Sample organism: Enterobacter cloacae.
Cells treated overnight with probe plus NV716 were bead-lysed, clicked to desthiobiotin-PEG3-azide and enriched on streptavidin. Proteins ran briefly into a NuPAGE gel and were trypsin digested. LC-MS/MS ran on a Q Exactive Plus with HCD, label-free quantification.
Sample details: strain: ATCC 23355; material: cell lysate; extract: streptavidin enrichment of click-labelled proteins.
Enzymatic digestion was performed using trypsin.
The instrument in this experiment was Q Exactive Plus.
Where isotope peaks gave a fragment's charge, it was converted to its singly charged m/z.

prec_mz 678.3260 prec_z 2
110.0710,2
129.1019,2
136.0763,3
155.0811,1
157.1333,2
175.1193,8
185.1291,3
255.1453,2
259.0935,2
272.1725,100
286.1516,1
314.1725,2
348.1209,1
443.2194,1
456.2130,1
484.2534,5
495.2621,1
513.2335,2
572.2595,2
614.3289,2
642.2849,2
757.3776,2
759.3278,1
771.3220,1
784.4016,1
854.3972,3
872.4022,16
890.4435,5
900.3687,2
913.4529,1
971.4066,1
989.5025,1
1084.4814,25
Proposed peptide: LAEEEGKDPDPR, probability 99%
Formula: C56H90N16O23
Mass error: +0.7 ppm
Share of listed intensity explained: 86%
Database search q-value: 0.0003
Measured neutral mass: 1354.637 Da
Peak identities:
a2	157.13
y1	175.12
b2	185.13
y2-NH3	255.15
internal-EE	259.09
y2	272.17
b3	314.17
b4	443.22
internal-KDPD	456.21
y4	484.25
y9-NH3^2	513.23
b5	572.26
b7	757.38
y7	784.40
b8-H2O	854.40
b8	872.40
b10	1084.48